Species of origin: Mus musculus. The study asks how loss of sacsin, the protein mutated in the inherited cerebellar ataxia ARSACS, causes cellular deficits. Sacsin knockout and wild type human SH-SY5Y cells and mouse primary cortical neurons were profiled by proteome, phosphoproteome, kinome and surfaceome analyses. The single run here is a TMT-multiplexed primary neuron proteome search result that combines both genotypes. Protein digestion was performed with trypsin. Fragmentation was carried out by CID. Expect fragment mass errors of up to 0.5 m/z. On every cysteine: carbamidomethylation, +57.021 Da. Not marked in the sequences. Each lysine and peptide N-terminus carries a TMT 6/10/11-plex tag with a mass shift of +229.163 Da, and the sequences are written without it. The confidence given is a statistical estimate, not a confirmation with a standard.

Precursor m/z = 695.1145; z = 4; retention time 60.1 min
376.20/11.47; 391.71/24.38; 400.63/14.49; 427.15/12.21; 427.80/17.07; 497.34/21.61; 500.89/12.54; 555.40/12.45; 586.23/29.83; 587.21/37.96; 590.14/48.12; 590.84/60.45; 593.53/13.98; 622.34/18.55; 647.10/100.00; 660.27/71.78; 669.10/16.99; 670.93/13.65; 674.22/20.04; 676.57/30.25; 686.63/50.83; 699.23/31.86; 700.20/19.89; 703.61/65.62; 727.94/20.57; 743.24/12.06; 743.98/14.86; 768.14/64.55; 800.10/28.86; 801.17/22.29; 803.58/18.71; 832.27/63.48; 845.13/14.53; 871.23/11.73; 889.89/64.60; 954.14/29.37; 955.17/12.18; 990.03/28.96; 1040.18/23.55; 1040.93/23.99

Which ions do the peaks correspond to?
[(376.20, "y1 +K"), (497.34, "y7^2"), (590.14, "y8^2 +W"), (703.61, "y10^2 +IL"), (768.14, "y11^2 +E"), (803.58, "y12^2 +A"), (832.27, "y13^2 +G"), (889.89, "y14^2 +D"), (593.53, "y14^3"), (954.14, "y15^2 +E"), (660.27, "y16^3 +A"), (1040.18, "y17^2 +T"), (586.23, "b3 +NNQ"), (699.23, "b4 +I"), (871.23, "b6 +TA"), (622.34, "b10^2"), (686.63, "b11^2 +E"), (743.24, "b12^2 +I"), (1040.93, "b17^2"), (800.10, "b13^2 or b5")]

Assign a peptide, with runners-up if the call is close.
NNQITAEDGAEILWSHAANHK, confident

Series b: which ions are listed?
b3, b4, b6, b10, b11, b12 and b17.

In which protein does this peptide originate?
Protein FAM151B (Fam151b, D3YUE4), residues 22 to 42.

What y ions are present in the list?
y1, y7, y8, y10, y11, y12, y13, y14, y15, y16 and y17.

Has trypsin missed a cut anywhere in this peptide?
No.